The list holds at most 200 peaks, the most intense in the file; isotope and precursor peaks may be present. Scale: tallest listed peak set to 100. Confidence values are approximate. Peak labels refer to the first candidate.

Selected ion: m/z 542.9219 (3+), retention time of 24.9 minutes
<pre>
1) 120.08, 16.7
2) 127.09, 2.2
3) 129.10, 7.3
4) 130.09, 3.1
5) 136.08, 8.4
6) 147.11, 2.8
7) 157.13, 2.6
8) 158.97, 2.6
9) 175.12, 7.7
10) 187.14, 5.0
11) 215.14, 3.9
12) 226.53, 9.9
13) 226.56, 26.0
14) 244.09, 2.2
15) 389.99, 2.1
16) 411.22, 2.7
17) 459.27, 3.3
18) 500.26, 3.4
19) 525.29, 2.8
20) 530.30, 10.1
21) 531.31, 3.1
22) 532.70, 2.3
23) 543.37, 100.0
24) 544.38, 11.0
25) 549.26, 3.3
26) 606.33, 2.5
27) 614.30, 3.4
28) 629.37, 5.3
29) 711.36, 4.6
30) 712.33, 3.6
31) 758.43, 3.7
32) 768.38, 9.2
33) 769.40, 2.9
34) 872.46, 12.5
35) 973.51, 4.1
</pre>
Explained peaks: 175.12 -> y1 +R | 500.26 -> y4 +NNP | 614.30 -> y5 +N | 711.36 -> y6 +P | 768.38 -> y7 +G | 549.26 -> b4 | 712.33 -> b5 +Y | 120.08 -> immonium F | 136.08 -> immonium Y
Best hit: KC[Carbamidomethyl]IM[Oxidation]YFGPNNNPR 99%
Formula: C70H107N21O20S2
Monoisotopic mass: 1625.7443 Da
Precursor error: -0.2 ppm
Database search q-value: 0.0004
Neutral mass: 1625.744 Da

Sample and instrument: Sample species: Fomitopsis pinicola. The digesting enzyme was trypsin. Mass spectrometer: Orbitrap Exploris 480.